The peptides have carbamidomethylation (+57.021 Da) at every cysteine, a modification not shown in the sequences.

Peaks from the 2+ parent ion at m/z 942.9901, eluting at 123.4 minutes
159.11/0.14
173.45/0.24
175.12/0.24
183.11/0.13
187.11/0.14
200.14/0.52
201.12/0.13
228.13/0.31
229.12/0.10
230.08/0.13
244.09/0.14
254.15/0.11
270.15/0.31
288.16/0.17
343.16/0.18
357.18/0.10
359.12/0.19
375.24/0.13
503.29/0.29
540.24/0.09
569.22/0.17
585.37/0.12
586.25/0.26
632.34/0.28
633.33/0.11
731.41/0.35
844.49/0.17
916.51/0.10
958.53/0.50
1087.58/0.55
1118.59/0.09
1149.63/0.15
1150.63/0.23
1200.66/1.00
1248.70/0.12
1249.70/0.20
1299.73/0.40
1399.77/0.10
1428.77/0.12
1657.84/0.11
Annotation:
* 175.12 = y(1)
* 375.24 = y(3)
* 503.29 = y(4)
* 632.34 = y(5)
* 731.41 = y(6)
* 844.49 = y(7)
* 958.53 = y(8)
* 1087.58 = y(9)
* 1200.66 = y(10)
* 1299.73 = y(11)
* 1428.77 = y(12)
* 1657.84 = y(14)
* 228.13 = b(2)
* 343.16 = b(3)
* 586.25 = b(5)
* 569.22 = b(5)-17
* 200.14 = a(2)
* 183.11 = int(SI-18)
* 201.12 = int(SI)
* 229.12 = int(LD)
* 230.08 = int(DN)
* 244.09 = int(NE)
* 357.18 = int(LEN)
* 359.12 = int(DNE)
Sequence: NLDNEVLENIVEQSIR
ID confidence: secure
Modifications: none; Mass error: +3.6 ppm; Bonds covered: 13 of 15; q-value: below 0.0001; Protein's organism: Fusobacterium nucleatum; Observed mass: 1883.966 Da

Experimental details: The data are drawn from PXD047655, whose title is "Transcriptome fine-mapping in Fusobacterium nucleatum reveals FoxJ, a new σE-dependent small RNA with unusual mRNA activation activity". Sample from Fusobacterium nucleatum subsp. nucleatum ATCC 23726. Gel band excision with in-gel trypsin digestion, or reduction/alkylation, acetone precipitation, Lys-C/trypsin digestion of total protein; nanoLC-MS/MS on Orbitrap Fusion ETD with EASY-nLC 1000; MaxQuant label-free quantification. Sample conditions: strain: ATCC 23726; material: cells; genome: NZ_CP028109.1. Protein cleavage by trypsin. Acquisition details: instrument Orbitrap Fusion, fragmentation HCD.